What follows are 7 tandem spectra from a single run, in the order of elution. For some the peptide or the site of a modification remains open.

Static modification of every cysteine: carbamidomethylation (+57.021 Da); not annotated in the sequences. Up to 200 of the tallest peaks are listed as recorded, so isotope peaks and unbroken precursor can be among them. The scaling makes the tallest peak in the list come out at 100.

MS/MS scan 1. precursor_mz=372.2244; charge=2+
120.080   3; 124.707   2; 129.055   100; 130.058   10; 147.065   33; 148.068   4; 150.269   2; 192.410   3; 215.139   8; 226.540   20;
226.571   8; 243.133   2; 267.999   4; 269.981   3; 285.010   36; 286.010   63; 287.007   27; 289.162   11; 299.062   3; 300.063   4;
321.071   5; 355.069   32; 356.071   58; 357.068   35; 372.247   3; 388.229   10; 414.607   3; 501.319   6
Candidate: EIIVGGR
How sure: 0.90
Other contenders: nothing close
Formula: C32H58N10O10 | Monoisotopic mass: 742.4337 Da | Backbone bonds with an ion: 3 of 6 | Protein's organism: Fervidobacterium gondwanense
Peak assignments:
* 289.162 = y3
* 388.229 = y4
* 215.139 = a2
* 501.319 = y5
* 243.133 = b2

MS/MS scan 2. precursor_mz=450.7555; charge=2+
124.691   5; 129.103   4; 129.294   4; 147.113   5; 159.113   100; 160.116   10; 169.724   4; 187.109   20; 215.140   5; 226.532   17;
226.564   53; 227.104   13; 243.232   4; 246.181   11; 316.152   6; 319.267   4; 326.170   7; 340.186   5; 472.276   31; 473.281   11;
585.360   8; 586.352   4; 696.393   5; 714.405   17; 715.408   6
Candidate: SVELPEVK
How sure: 0.99
Other contenders: nothing close
Formula: C40H69N9O14 | Monoisotopic mass: 899.4964 Da | Backbone bonds with an ion: 5 of 7 | Protein's organism: Fervidobacterium gondwanense
Peak assignments:
* 159.113 = a2
* 472.276 = y4
* 187.109 = b2
* 714.405 = y6
* 227.104 = internal-PE
* 473.281 = y4 iso1
* 246.181 = y2
* 160.116 = a2 iso1
* 585.360 = y5
* 326.170 = internal-PEV
* 715.408 = y6 iso1
* 316.152 = b3
* 696.393 = y6-H2O
* 147.113 = y1
* 340.186 = internal-ELP
* 129.103 = y1-H2O

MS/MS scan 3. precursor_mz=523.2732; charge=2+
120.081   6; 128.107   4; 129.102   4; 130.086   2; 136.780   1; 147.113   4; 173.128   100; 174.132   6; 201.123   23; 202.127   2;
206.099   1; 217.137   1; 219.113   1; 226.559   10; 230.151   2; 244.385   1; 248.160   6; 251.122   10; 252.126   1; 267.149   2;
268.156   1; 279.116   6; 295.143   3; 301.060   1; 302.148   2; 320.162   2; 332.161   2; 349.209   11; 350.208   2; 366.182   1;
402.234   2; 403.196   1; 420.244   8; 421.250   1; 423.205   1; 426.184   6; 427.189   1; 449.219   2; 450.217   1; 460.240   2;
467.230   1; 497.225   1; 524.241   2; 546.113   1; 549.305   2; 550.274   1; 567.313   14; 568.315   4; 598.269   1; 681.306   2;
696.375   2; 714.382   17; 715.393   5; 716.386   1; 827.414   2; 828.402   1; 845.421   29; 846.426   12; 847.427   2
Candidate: SIMFFATTK
How sure: 0.99
Other contenders: nothing close
Formula: C49H76N10O13S | Monoisotopic mass: 1044.5314 Da | Backbone bonds with an ion: 7 of 8 | Protein's organism: Fervidobacterium gondwanense
Peak assignments:
* 173.128 = a2
* 845.421 = y7
* 201.123 = b2
* 714.382 = y6
* 567.313 = y5
* 846.426 = y7 iso1
* 349.209 = y3
* 251.122 = internal-MF-CO
* 420.244 = y4
* 174.132 = a2 iso1
* 120.081 = imm F
* 279.116 = internal-MF
* 248.160 = y2
* 426.184 = internal-MFF
* 147.113 = y1
* 129.102 = y1-H2O
* 568.315 = y5 iso1
* 295.143 = internal-FF
* 267.149 = internal-FF-CO
* 302.148 = internal-FAT-H2O
* 549.305 = y5-H2O
* 320.162 = internal-FAT
* 847.427 = y7 iso2
* 130.086 = y1-NH3
* 332.161 = b3
* 202.127 = b2 iso1
* 402.234 = y4-H2O
* 696.375 = y6-H2O
* 827.414 = y7-H2O
* 230.151 = y2-H2O
* 219.113 = internal-FA
* 497.225 = internal-MFFA
* 366.182 = internal-FFA
* 467.230 = internal-FFAT
* 421.250 = y4 iso1
* 252.126 = internal-MF-CO iso1
* 828.402 = y7-NH3
* 427.189 = internal-MFF iso1

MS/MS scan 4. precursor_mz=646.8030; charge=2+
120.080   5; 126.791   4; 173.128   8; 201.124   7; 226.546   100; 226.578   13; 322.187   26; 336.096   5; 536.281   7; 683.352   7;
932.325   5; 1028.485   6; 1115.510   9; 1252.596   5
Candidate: ISDFM[+15.9949]FVDFR
How sure: 0.90
Other contenders: nothing close
Formula: C60H85N13O17S | Monoisotopic mass: 1291.5907 Da | Backbone bonds with an ion: 4 of 9 | Protein's organism: Fervidobacterium gondwanense
Peak assignments:
* 322.187 = y2
* 1115.510 = y9-CH4SO
* 173.128 = a2
* 683.352 = y5
* 201.124 = b2
* 536.281 = y4
* 1028.485 = y8-CH4SO
* 120.080 = imm F

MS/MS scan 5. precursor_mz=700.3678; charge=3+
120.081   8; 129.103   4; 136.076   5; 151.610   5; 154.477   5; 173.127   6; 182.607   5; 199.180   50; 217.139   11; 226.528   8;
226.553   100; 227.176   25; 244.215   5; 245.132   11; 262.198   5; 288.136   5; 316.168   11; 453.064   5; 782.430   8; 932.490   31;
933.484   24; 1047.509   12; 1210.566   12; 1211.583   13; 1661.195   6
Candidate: IIIMAFSIYDPNEYKGPK
How sure: 0.60
Other contenders: anything else [0.40]
Peak assignments:
* 199.180 = a2
* 932.490 = y8
* 227.176 = b2
* 1210.566 = y10
* 1047.509 = y9
* 316.168 = internal-IMA
* 217.139 = internal-IM-CO
* 245.132 = internal-IM
* 120.081 = imm F
* 136.076 = imm Y
* 129.103 = y1-H2O

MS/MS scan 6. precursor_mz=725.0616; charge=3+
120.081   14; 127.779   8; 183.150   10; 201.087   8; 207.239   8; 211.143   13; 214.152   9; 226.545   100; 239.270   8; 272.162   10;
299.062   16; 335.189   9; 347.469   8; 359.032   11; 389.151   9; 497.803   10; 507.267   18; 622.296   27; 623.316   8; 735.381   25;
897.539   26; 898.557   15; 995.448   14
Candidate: GITVVKAEVPLAEMLDFQGR
How sure: 0.90
Other contenders: nothing close
Formula: C97H161N25O29S | Monoisotopic mass: 2172.1613 Da | Backbone bonds with an ion: 7 of 19 | Protein's organism: Fervidobacterium gondwanense
Peak assignments:
* 622.296 = y5
* 897.539 = b9
* 735.381 = y6
* 507.267 = y4
* 120.081 = imm F
* 995.448 = y8
* 497.803 = b10²⁺
* 272.162 = b3

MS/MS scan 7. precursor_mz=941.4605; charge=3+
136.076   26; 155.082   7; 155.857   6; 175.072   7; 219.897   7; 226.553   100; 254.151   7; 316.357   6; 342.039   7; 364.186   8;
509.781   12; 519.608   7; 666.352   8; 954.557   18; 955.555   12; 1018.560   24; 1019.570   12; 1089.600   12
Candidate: SLYYAIGVDVDQDYMAPGVVLTSAM[+15.9949]K
How sure: 0.60
Other contenders: anything else [0.40]
Peak assignments:
* 136.076 = imm Y
* 1018.560 = y10
* 954.557 = y10-CH4SO
* 1019.570 = y10 iso1
* 1089.600 = y11
* 955.555 = y10-CH4SO iso1
* 509.781 = y10²⁺
* 364.186 = b3
* 666.352 = y6
* 254.151 = internal-PGV

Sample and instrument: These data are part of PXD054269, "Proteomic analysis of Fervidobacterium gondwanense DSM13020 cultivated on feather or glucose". The sample is from Fervidobacterium gondwanense DSM 13020. Proteins extracted by bead-beating, short SDS-PAGE migration, single band excised, cysteine alkylation, trypsin digestion; peptides analysed on Orbitrap Exploris 480 in data-dependent mode; spectral counting quantification. Experimental condition: strain: DSM 13020; genome: CP126501. Proteins were proteolysed with trypsin. Note that the instrument was Orbitrap Exploris 480.